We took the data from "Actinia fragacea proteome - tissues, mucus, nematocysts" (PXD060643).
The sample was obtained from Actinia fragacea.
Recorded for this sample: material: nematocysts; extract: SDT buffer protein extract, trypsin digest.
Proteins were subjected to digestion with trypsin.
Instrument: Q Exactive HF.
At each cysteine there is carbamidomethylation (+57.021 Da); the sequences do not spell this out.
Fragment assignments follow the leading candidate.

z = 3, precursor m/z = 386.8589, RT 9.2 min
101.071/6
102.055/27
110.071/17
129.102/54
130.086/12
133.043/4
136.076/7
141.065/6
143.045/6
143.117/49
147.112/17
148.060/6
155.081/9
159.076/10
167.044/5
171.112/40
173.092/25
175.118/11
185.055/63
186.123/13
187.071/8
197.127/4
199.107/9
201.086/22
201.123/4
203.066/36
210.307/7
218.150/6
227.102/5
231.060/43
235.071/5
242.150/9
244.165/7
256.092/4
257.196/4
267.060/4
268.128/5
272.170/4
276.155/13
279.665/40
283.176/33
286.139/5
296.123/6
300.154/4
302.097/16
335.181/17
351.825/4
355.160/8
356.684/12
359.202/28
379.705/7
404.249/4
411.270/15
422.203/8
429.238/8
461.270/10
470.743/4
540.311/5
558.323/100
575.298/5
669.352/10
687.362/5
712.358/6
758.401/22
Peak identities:
148.060 → y1
276.155 → y2
404.249 → y3
461.270 → y4
558.323 → y5
279.665 → y5^2
687.362 → y6
758.401 → y7
379.705 → y7^2
429.238 → y8^2
231.060 → b2
302.097 → b3
540.311 → y5-H2O
669.352 → y6-H2O
335.181 → y6-H2O^2
203.066 → a2
242.150 → int(AVA)
283.176 → int(PGK)
286.139 → int(DAV)
300.154 → int(VAE)
355.160 → int(AEPG)
411.270 → int(PGKK)
102.055 → immonium E
Top candidate: DDAVAEPGKKE (99%)
Molecular formula: C48H79N13O20; Mass error: -1.3 ppm; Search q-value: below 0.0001; From protein: Uncharacterized protein LOC116304096 (LOC116304096, A0A6P8IR66); Protein positions: 158-168; Observed mass: 1157.555 Da